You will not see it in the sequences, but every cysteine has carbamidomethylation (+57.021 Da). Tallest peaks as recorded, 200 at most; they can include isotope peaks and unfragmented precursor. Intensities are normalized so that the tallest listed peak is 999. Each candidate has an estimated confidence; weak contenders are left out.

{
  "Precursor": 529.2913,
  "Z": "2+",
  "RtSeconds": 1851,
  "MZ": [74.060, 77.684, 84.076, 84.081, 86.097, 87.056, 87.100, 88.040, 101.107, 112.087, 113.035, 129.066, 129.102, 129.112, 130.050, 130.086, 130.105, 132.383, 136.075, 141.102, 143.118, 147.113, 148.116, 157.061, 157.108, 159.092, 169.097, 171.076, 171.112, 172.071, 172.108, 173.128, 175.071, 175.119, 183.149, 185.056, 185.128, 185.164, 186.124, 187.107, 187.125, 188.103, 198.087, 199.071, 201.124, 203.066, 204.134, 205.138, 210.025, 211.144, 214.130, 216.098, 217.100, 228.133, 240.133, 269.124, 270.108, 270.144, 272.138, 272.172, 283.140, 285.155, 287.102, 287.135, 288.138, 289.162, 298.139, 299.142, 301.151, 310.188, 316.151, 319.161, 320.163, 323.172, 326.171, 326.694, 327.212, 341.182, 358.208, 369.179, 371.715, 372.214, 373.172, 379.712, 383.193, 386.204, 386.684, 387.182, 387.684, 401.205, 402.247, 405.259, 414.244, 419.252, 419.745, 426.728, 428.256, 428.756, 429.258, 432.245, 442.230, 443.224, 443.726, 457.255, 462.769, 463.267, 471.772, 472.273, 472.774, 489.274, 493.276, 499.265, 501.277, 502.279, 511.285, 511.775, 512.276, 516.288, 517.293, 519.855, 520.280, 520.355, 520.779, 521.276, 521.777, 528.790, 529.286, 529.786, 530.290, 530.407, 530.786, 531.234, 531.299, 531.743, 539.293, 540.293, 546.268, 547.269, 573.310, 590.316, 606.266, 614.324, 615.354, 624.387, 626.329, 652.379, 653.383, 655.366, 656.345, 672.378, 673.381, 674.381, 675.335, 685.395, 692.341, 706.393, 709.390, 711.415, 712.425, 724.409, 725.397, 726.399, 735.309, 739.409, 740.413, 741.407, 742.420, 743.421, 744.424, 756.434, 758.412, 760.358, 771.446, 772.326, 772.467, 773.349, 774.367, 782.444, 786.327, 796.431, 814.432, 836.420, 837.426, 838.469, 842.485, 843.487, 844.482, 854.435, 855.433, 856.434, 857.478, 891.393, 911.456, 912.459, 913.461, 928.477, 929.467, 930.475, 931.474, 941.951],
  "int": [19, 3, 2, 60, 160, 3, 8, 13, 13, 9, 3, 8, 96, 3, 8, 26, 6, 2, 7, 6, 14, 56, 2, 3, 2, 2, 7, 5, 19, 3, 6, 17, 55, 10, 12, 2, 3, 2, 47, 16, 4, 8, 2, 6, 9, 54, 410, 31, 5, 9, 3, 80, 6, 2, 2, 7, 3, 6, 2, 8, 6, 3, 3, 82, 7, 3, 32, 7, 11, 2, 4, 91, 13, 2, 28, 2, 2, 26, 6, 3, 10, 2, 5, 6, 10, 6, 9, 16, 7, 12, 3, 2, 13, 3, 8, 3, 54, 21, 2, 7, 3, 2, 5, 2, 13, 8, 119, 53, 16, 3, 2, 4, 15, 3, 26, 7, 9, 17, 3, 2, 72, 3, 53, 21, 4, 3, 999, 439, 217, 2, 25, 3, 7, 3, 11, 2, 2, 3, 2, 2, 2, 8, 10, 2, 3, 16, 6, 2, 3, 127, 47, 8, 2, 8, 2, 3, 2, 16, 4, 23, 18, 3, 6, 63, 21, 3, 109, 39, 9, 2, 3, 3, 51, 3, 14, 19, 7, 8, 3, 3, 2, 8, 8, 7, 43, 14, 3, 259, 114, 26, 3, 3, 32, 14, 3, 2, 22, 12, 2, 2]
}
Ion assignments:
147.113  y1
204.134  y2
319.161  y3
432.245  y4
685.395  y6
742.420  y7
371.715  y7 2+
428.256  y8 2+
471.772  y9 2+
203.066  b2
316.151  b3
373.172  b4
626.329  b6
739.409  b7
854.435  b8
911.456  b9
129.102  y1-H2O
130.086  y1-NH3
186.124  y2-H2O
187.107  y2-NH3
301.151  y3-H2O
511.285  y5-H2O
512.276  y5-NH3
724.409  y7-H2O
725.397  y7-NH3
838.469  y8-NH3
419.252  y8-H2O 2+
419.745  y8-NH3 2+
462.769  y9-H2O 2+
185.056  b2-H2O
298.139  b3-H2O
836.420  b8-H2O
88.040  a1
175.071  a2
711.415  a7
520.280  p-H2O 2+
529.286  p 2+
143.118  int LG-CO
171.112  int LG
173.128  int SL-CO
183.149  int PI-CO
201.124  int SL
211.144  int PI
214.130  int GR
326.171  int PID
327.212  int LGR
383.193  int PIDG
414.244  int SLGR
84.081  imm(K-NH3)
86.097  imm(L/I)
101.107  imm(K)
112.087  imm(R-NH3)
129.112  imm(R)
87.100  imm(L/I) iso1
148.116  y1 iso1
187.125  y2-H2O iso1
205.138  y2 iso1
299.142  b3-H2O iso1
320.163  y3 iso1
372.214  y7 2+ iso1
428.756  y8 2+ iso1
429.258  y8 2+ iso2
463.267  y9-H2O 2+ iso1
472.273  y9 2+ iso1
472.774  y9 2+ iso2
520.779  p-H2O 2+ iso1
521.276  p-H2O 2+ iso2
521.777  p-H2O 2+ iso3
529.786  p 2+ iso1
530.290  p 2+ iso2
530.786  p 2+ iso3
726.399  y7-NH3 iso1
740.413  b7 iso1
743.421  y7 iso1
744.424  y7 iso2
837.426  b8-H2O iso1
855.433  b8 iso1
856.434  b8 iso2
912.459  b9 iso1
913.461  b9 iso2
Plausible peptides: {"DSLGRPIDGK": "90%"}
Modifications: none | Formula: C44H76N14O16 | Calculated mass: 1056.5564 Da | Intensity explained: 81% | Cleavages seen: 8 of 9 | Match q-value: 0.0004 | Protein match: ATP synthase subunit alpha (atpA, P27179) | Position in protein: 110-119 | Protein's organism: Synechocystis sp. | Cleavage: one end was not made by the enzyme

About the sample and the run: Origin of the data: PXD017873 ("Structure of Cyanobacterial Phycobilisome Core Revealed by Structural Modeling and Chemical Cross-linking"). Origin (species): Synechocystis sp. PCC 6803 substr. GT-S. Protein cleavage by trypsin. The mass spectrometer used for acquisition was Q Exactive HF.